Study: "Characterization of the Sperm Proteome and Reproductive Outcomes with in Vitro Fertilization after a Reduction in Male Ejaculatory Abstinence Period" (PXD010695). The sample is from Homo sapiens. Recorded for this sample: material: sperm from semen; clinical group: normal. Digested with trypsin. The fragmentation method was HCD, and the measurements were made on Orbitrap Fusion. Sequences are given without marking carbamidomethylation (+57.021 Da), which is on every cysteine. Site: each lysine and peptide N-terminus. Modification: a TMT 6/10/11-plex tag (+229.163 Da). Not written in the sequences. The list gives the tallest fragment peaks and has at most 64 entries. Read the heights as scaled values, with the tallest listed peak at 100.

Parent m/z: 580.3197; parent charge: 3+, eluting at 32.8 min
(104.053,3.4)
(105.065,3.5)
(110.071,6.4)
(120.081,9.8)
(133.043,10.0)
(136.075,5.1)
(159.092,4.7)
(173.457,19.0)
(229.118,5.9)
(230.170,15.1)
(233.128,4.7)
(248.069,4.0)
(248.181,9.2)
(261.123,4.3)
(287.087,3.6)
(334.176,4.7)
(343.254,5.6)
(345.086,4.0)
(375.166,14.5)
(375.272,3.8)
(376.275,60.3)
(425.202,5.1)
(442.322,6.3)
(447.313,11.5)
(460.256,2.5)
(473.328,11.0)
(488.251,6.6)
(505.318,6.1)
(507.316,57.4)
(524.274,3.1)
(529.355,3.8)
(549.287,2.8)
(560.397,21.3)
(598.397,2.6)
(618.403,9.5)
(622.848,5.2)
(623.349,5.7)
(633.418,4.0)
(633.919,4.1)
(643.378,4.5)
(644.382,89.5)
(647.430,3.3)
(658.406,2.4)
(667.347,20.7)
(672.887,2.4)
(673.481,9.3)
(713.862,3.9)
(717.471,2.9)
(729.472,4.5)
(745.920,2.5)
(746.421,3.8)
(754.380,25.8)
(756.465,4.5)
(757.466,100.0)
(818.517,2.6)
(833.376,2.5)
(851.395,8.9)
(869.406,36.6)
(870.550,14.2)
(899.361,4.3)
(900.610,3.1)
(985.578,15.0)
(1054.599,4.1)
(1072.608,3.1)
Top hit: IVSDLIDSCMK
Est. probability: 99%
Other candidates: n/a
Calculated mass: 1737.9411 Da
Matched intensity: 67%
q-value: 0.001
Precursor neutral mass: 1737.937 Da
Specificity: one end was not made by the enzyme
Residues the ladder does not order: none
Peak assignments:
ion	m/z
b5	757.466
b4	644.382
y1	376.275
y2	507.316
y5	869.406
y4	754.380
y3	667.347
tag ion	230.170
b7	985.578
b6	870.550
immonium C(cam)	133.043
y5-H2O	851.395
b2	442.322
internal DL	229.118
b1	343.254
y3 2+	334.176
a5	729.472
b8-H2O	1054.599
internal SC	248.069
b3	529.355
immonium M	104.053
b8	1072.608